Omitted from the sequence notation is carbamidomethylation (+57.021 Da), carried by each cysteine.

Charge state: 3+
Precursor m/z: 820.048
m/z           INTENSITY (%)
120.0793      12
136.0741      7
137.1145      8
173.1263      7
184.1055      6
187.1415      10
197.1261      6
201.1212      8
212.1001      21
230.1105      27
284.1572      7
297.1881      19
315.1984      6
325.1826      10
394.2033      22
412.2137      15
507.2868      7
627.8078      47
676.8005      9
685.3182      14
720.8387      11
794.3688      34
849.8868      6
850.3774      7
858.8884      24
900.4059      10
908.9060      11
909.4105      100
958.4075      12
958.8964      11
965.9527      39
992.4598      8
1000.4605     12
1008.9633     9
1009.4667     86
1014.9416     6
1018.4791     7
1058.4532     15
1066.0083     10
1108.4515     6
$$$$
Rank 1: AGTLSITEFADMLSGNAGGFR(+10.01)S(+79.97)R(+10.01), probability 70%; else AGTLSITEFADMLS(+79.97)GNAGGFR(+10.01)SR(+10.01), probability 30%
Protein: Plectin (PLEC, Q15149)
Fragment matches for the first candidate: y7 850.3774, y10 1108.4515, y12²⁺ 676.8005, y17²⁺ 958.4075, y18²⁺ 1014.9416, y19²⁺ 1058.4532, b3 230.1105, y4-H3PO4²⁺ 284.1572, y12-H3PO4²⁺ 627.8078, y13-H3PO4²⁺ 685.3182, y14-H3PO4²⁺ 720.8387, y15-H3PO4²⁺ 794.3688, y16-H3PO4²⁺ 858.8884, y17-H3PO4²⁺ 909.4105, y18-H3PO4²⁺ 965.9527, y19-H3PO4²⁺ 1009.4667, y20-H3PO4²⁺ 1066.0083, b3-H2O 212.1001, b4-H2O 325.1826, b5-H2O 412.2137, int. LS-CO 173.1263, int. LS 201.1212, F immonium 120.0793, y17²⁺+i 958.8964

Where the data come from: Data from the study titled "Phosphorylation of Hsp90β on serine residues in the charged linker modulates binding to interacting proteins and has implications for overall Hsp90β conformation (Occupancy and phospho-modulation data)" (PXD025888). Derived from Homo sapiens. MS instrument: Orbitrap Fusion.